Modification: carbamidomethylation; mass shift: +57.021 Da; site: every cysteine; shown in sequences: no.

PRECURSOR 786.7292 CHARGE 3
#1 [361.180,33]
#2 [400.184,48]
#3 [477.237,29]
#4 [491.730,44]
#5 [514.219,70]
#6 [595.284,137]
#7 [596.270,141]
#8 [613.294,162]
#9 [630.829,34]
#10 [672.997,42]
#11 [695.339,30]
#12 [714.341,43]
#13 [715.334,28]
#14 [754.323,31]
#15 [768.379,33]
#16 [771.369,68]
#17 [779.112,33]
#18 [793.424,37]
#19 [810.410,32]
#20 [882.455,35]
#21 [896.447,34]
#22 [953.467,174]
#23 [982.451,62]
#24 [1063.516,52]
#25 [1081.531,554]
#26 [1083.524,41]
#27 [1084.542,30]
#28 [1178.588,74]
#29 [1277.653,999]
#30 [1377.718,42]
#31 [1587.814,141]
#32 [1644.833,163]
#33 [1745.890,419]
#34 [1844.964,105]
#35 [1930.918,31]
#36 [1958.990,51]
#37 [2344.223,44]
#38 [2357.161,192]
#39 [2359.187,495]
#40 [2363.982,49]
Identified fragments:
361.180 → y3
595.284 → y5
896.447 → y7
953.467 → y8
477.237 → y8²⁺
1587.814 → y15
1644.833 → y16
1745.890 → y17
1844.964 → y18
1958.990 → y19
400.184 → b5
514.219 → b6
613.294 → b7
714.341 → b8
771.369 → b9
982.451 → b12
1081.531 → b13
1178.588 → b14
1277.653 → b15
882.455 → b19²⁺
596.270 → b7-NH3
754.323 → b9-NH3
1063.516 → b13-H2O
1083.524 → b23-H2O²⁺
Proposed peptides:
1. GAEAANVTGPGGVPVQGSK[hydroxyisobutyryl]YAADR, probability 90%
Modified residues: hydroxyisobutyrylation on K19
Monoisotopic mass: 2357.1612 Da
Error: +2.0 ppm
Bonds covered: 13 of 23
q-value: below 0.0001
From protein: Y-box-binding protein 1 (Ybx1, P62960)
Taxon: Mus musculus
Neutral mass: 2357.166 Da

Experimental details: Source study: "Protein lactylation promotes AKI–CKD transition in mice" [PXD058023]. Sample organism: Mus musculus. Sample conditions: material: kidney. The enzyme used for digestion was trypsin. Acquisition instrument: timsTOF Pro. Multiply charged fragments may be listed at their singly charged m/z, since the data were charge-deconvoluted.